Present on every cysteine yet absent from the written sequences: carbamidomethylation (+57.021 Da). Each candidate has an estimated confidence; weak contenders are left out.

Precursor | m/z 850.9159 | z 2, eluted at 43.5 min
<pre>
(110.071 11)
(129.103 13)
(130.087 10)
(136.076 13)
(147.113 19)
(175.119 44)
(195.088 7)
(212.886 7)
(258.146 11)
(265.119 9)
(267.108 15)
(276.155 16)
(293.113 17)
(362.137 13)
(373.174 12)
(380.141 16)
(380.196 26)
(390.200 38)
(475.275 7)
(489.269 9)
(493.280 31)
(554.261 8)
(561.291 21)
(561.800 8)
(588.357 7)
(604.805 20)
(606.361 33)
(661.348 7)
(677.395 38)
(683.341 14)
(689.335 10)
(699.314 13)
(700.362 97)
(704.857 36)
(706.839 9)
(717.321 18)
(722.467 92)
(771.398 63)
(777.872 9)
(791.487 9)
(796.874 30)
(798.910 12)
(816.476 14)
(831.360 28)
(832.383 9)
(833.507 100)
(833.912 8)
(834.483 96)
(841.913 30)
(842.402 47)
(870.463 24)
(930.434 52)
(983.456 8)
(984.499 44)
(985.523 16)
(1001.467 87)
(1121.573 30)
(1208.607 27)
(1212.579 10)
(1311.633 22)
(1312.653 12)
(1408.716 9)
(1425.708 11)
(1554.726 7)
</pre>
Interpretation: YESLSHNVAPNVNEK (99%)
Mods: none | Monoisotopic mass: 1699.8166 Da | Mass error: +0.4 ppm | Share of listed intensity explained: 59% | Backbone bonds with an ion: 12 of 14 | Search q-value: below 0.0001 | Order not shown by the fragments: Y1-E2, P10-N11
Annotated peaks: imm(H) 110.071 | y(1)-H2O 129.103 | y(1)-NH3 130.087 | imm(Y) 136.076 | y(1) 147.113 | y(2)-H2O 258.146 | a(2) 265.119 | y(2) 276.155 | b(2) 293.113 | b(3)-H2O 362.137 | y(3)-NH3 373.174 | b(3) 380.141 | y(3) 390.200 | y(4) 489.269 | internal-PNVNE 554.261 | y(10)^2+ 561.291 | y(11)^2+ 604.805 | y(12)^2+ 661.348 | y(6)-NH3 683.341 | b(6)-H2O 699.314 | y(6) 700.362 | y(13)^2+ 704.857 | b(6) 717.321 | y(7) 771.398 | b(14)^2+ 777.872 | b(7) 831.360 | parent-H2O^2+ 841.913 | parent-NH3^2+ 842.402 | y(8) 870.463 | b(8) 930.434 | b(9)-H2O 983.456 | y(9) 984.499 | b(9) 1001.467 | y(10) 1121.573 | y(11) 1208.607 | b(11) 1212.579 | b(12) 1311.633 | y(13) 1408.716 | b(14) 1554.726

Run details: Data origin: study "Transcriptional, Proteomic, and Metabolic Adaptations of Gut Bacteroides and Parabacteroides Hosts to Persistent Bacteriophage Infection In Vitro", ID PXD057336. The digest was prepared with trypsin. Acquisition details: instrument Orbitrap Exploris 480, fragmentation HCD.